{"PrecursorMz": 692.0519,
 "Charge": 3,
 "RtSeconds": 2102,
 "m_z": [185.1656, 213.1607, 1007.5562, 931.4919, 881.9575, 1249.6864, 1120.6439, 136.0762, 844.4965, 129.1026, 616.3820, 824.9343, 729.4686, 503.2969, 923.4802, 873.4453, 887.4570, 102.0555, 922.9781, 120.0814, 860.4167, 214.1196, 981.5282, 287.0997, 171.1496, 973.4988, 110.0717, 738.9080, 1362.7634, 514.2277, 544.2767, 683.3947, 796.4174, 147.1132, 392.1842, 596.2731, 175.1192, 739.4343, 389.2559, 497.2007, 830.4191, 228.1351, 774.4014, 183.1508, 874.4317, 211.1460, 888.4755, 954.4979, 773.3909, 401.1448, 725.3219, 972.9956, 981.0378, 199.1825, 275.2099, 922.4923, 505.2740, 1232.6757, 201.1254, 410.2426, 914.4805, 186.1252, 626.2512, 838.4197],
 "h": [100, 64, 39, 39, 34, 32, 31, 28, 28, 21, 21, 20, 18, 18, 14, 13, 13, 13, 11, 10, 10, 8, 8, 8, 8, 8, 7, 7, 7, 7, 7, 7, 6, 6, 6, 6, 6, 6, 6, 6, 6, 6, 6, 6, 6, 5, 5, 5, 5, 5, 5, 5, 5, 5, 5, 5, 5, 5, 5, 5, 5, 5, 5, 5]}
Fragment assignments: 147.1132: y1 +K; 275.2099: y2 +K; 389.2559: y3 +N; 503.2969: y4 +N; 616.3820: y5 +L; 729.4686: y6 +I; 844.4965: y7 +D; 1007.5562: y8 +Y; 1120.6439: y9 +L; 1249.6864: y10 +E; 1362.7634: y11 +L; 738.9080: y12^2 +N; 796.4174: y13^2 +D; 824.9343: y14^2 +G; 881.9575: y15^2 +N; 931.4919: y16^2 +V; 981.0378: y17^2 +V; 213.1607: b2 +IV; 954.4979: b9; 129.1026: y1-18; 1232.6757: y10-17; 873.4453: y15-17^2; 922.4923: y16-18^2; 922.9781: y16-17^2; 185.1656: a2; 186.1252: internal VN-28; 214.1196: internal VN; 228.1351: internal NL; 287.0997: internal NGD; 392.1842: internal LYD; 401.1448: internal NGDN; 102.0555: E immonium; 136.0762: Y immonium; 923.4802: y16-17^2 isotope
Candidate: IVVNGDNLELYDILNNKK, 99%
Modifications: none | Monoisotopic mass: 2073.1106 Da | Error: +11.2 ppm | Intensity explained: 77% | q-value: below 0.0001 | Protein match: RNA-binding protein (MMP0978, Q6LYL3) | Location: 21-38 | Taxon: Methanococcus maripaludis | Measured neutral mass: 2073.134 Da | Residues whose order the peaks leave open: none

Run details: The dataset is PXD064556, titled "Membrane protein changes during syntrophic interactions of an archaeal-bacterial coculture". Species listed for the study: Nitratidesulfovibrio vulgaris str. Hildenborough and Methanococcus maripaludis S2. Sample details: material: whole cells; medium: CCMA medium, anaerobic, 37 °C; time: stationary phase. Proteins were subjected to digestion with trypsin. Fragmentation by HCD; spectra measured on Orbitrap Exploris 480.